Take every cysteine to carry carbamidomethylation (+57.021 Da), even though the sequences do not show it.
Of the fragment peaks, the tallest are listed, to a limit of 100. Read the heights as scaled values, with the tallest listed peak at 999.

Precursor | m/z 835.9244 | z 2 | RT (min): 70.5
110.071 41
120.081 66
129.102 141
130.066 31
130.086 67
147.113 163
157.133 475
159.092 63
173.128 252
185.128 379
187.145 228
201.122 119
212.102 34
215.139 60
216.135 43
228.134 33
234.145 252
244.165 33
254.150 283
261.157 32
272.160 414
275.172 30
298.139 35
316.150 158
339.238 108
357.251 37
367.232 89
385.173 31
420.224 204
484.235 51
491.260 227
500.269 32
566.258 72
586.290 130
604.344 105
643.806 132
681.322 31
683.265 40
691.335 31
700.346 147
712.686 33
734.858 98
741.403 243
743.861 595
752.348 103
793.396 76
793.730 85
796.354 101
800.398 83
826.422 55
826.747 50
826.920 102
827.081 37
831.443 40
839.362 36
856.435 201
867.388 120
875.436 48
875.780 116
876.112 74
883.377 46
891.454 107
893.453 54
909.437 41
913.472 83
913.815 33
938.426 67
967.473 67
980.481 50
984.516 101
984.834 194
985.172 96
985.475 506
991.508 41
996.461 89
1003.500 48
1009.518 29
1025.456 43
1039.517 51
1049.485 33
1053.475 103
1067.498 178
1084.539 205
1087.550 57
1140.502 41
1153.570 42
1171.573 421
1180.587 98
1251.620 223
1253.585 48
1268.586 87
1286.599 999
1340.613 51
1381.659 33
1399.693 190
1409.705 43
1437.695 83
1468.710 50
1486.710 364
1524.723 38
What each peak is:
- 147.11: y1
- 234.15: y2
- 420.22: y3
- 491.26: y4
- 604.34: y5
- 741.40: y6
- 856.44: y7
- 985.48: y8
- 1084.54: y9
- 1171.57: y10
- 586.29: y10++
- 1286.60: y11
- 643.81: y11++
- 1399.69: y12
- 700.35: y12++
- 1486.71: y13
- 743.86: y13++
- 800.40: y14++
- 185.13: b2
- 272.16: b3
- 500.27: b5
- 1067.50: b10
- 1180.59: b11
- 1251.62: b12
- 1437.70: b13
- 1524.72: b14
- 129.10: y1-H2O
- 130.09: y1-NH3
- 216.14: y2-H2O
- 484.24: y8-H2O++
- 1153.57: y10-H2O
- 1268.59: y11-H2O
- 691.34: y12-H2O++
- 1468.71: y13-H2O
- 734.86: y13-H2O++
- 254.15: b3-H2O
- 367.23: b4-H2O
- 1049.49: b10-H2O
- 157.13: a2
- 244.17: a3
- 1409.71: a13
- 826.92: precursor-H2O++
- 173.13: int(LS-CO)
- 201.12: int(LS)
- 298.14: int(SID-H2O)
- 316.15: int(SID)
- 110.07: H immonium
- 159.09: W immonium
ID: ALSIDSVEDHLAWSK, very strong
PTMs: none
Elemental formula: C74H115N19O25
Precursor mass error: +1.9 ppm
Matched intensity: 73%
Backbone bonds with an ion: 14 of 14
Cleavage: one end was not made by the enzyme

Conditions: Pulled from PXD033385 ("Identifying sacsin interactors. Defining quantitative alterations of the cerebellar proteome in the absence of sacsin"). The study covers Homo sapiens and Mus musculus. The sample: strain: C57BL/6; material: cerebellum; genotype: Sacs knockout; extract: whole tissue lysate (8 M urea); method: Orbitrap Exploris 480. Proteolytic enzyme: trypsin. Which fragmentation method? HCD.